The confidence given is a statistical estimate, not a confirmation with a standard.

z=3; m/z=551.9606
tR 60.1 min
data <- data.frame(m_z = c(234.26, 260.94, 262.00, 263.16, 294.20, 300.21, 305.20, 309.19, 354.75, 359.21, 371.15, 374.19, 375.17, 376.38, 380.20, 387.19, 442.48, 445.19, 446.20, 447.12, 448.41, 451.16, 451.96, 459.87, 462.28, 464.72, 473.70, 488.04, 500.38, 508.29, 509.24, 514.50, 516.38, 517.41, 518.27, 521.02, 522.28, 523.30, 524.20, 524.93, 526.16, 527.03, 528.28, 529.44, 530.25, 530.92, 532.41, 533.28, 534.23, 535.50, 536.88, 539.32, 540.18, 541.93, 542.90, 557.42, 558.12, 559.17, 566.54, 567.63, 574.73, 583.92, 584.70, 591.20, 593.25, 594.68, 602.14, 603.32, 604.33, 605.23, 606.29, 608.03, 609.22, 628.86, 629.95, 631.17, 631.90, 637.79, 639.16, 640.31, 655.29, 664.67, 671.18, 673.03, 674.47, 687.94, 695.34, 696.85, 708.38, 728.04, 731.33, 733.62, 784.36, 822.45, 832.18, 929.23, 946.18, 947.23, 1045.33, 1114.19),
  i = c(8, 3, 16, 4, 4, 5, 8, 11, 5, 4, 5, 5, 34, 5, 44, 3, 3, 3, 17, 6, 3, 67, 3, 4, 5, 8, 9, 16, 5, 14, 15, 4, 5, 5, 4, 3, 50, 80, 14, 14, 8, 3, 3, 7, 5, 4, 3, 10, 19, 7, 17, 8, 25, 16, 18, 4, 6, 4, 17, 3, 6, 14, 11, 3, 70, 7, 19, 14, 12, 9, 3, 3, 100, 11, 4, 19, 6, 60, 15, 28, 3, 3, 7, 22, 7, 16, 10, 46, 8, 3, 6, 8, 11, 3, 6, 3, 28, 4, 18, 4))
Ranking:
* NFILDQTNVSAAAQR(+6.02) - 0.99
Chemical formula: C64[13C]6H114N22O24 | Calculated monoisotopic mass: 1652.8578 Da | Explained intensity: 59% | Source protein: Heterogeneous nuclear ribonucleoprotein U (Hnrnpu, Q8VEK3) | Taxon: Mus musculus
Peak labels: 309.19 y2, 380.20 y3, 451.16 y4, 522.28 y5, 609.22 y6, 708.38 y7, 354.75 y7(2+), 822.45 y8, 462.28 y9(2+), 583.92 y11(2+), 640.31 y12(2+), 696.85 y13(2+), 262.00 b2, 375.17 b3, 488.04 b4, 731.33 b6, 832.18 b7, 946.18 b8, 473.70 b8(2+), 1045.33 b9, 523.30 b9(2+), 566.54 b10(2+), 602.14 b11(2+), 637.79 b12(2+), 591.20 y6-18, 687.94 y13-18(2+), 593.25 b11-18(2+), 628.86 b12-18(2+), 947.23 b8 M+1

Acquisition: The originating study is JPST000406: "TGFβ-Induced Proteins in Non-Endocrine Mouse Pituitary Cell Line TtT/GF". Species: Mus musculus. Sample conditions: strain: TtT/GF; material: cultured cells; silac mix: vehicle (light) and TGFβ (heavy); fraction: fraction 7. The digestion used trypsin. Analysis was carried out on LTQ Orbitrap. Fragment masses are of low resolution, good to about 0.5 m/z.